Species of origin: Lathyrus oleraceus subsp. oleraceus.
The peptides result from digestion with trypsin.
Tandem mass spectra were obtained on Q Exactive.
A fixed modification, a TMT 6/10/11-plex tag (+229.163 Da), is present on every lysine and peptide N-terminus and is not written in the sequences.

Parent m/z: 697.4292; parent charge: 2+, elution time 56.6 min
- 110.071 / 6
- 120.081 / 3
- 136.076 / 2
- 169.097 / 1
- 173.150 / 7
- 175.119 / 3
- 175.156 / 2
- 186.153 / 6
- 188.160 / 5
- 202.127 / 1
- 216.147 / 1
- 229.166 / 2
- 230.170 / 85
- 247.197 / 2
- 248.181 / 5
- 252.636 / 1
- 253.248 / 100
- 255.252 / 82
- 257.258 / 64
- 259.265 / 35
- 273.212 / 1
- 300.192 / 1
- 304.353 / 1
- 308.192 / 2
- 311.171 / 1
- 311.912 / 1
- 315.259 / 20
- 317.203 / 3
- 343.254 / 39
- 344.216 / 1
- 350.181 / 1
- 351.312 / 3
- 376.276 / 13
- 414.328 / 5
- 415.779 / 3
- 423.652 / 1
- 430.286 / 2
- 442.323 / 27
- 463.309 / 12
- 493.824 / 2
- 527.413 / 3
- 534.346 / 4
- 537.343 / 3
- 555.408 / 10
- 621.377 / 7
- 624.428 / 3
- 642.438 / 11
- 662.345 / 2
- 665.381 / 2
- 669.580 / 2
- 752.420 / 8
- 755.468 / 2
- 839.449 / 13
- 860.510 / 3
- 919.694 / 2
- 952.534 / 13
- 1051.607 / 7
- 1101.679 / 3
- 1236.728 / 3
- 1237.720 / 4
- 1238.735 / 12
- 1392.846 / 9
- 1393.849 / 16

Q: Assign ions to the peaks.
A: {"y1": 376.276, "y2": 463.309, "y3": 534.346, "y4": 621.377, "y5": 752.420, "y6": 839.449, "y7": 952.534, "y8": 1051.607, "b1": 343.254, "b2": 442.323, "b3": 555.408, "b4": 642.438, "b6": 860.510, "b4-H2O": 624.428, "b5-H2O": 755.468, "a1": 315.259, "a2": 414.328, "a3": 527.413, "precursor": 1393.849, "VLS internal": 300.192, "intact tag": 230.170}

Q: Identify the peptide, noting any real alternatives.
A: LVLSMSASK (confidence 0.99)

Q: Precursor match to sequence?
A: The deviation from the calculated m/z of 697.4281 is +1.6 ppm.

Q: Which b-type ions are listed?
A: b1, b2, b3, b4 and b6.

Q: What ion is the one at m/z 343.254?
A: m/z 343.254 = b1; the first residue (L), charge 1+.

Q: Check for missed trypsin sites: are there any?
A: It has none.